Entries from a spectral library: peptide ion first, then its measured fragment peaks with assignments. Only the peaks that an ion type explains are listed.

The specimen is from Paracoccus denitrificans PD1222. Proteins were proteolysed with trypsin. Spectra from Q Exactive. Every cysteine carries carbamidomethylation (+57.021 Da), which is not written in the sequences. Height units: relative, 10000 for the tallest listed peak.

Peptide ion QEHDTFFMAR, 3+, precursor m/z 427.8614
101.071 / 190 a_1
102.056 / 623 imm(E)
104.053 / 446 imm(M)
110.072 / 939 imm(H)
112.088 / 166 imm(R-NH3)
120.081 / 10000 imm(F)
158.093 / 355 y_1-NH3
175.091 / 203 int. MA-CO
175.119 / 1802 y_1
203.085 / 182 int. MA
229.130 / 708 y_2-NH3
246.156 / 1749 y_2
246.596 / 261 b_4-H2O²⁺
251.121 / 355 int. FM-CO
253.093 / 419 int. HD
262.636 / 151 y_4²⁺
279.116 / 207 int. FM
297.120 / 416 b_5-H2O²⁺
354.143 / 195 int. HDT
360.171 / 311 y_3-NH3
377.157 / 204 b_3-H2O
377.197 / 3198 y_3
378.142 / 428 b_3-NH3
395.166 / 170 b_3
492.183 / 274 b_4-H2O
493.169 / 956 b_4-NH3
510.195 / 180 b_4
524.266 / 2991 y_4
593.231 / 300 b_5-H2O
594.215 / 791 b_5-NH3
611.245 / 386 b_5
740.304 / 204 b_6-H2O
758.309 / 228 b_6
772.388 / 199 y_6
887.410 / 200 y_7
Confidence: secure

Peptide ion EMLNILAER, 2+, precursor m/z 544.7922
84.045 / 656 imm(E-H2O)
86.097 / 10000 imm(L/I)
87.056 / 250 imm(N)
102.056 / 1366 a_1
104.053 / 1666 imm(M)
157.134 / 405 int. LA-CO
158.093 / 225 y_1-NH3
173.092 / 446 int. AE-CO
175.119 / 3623 y_1
185.129 / 162 int. LA
200.139 / 831 int. LN-CO
201.087 / 513 int. AE
228.134 / 3169 int. LN
233.096 / 3894 a_2
243.080 / 616 b_2-H2O
261.091 / 2412 b_2
287.136 / 217 y_2-NH3
304.161 / 762 y_2
341.219 / 206 int. LNI
356.165 / 1021 b_3-H2O
358.173 / 210 y_3-NH3
375.199 / 3386 y_3
470.207 / 592 b_4-H2O
471.260 / 195 y_4-NH3
488.223 / 286 b_4
488.283 / 5874 y_4
583.292 / 751 b_5-H2O
601.369 / 2139 y_5
698.383 / 514 y_6-NH3
715.409 / 4141 y_6
828.495 / 2944 y_7
Confidence: secure

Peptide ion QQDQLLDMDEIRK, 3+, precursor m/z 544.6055
129.103 / 8559 y_1-H2O
130.086 / 3077 y_1-NH3
147.113 / 4217 y_1
240.098 / 4465 b_2-NH3
303.215 / 932 y_2
355.125 / 4124 b_3-NH3
372.152 / 2575 b_3
396.208 / 3203 y_6²⁺
416.297 / 3415 y_3
453.721 / 2339 y_7²⁺
482.198 / 5009 b_4-H2O
500.213 / 2028 b_4
510.264 / 2573 y_8²⁺
595.284 / 4850 b_5-H2O
660.365 / 6794 y_5
791.409 / 5529 y_6
823.392 / 1711 b_7-H2O
906.435 / 10000 y_7
1019.522 / 2546 y_8
Confidence: secure

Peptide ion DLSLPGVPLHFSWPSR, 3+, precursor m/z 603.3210
127.087 / 471 int. PG-CO
155.082 / 5236 int. PG
159.092 / 1140 imm(W)
175.119 / 1256 y_1
183.149 / 913 int. LP-CO
197.129 / 327 int. VP
201.124 / 10000 a_2
211.109 / 400 b_2-H2O
211.144 / 403 int. LP
229.119 / 3265 b_2
254.150 / 2725 int. PGV
285.135 / 350 int. HF
288.156 / 271 a_3
298.140 / 6496 b_3-H2O
316.150 / 2954 b_3
348.203 / 441 int. PLH
359.204 / 1299 y_3
411.224 / 346 b_4-H2O
458.725 / 1477 y_7²⁺
545.284 / 364 y_4
554.790 / 449 y_9-H2O²⁺
563.797 / 3412 y_9²⁺
613.333 / 285 y_10²⁺
632.314 / 1999 y_5
690.368 / 2664 y_12²⁺
779.385 / 2923 y_6
916.438 / 1650 y_7
1126.582 / 4870 y_9
Confidence: secure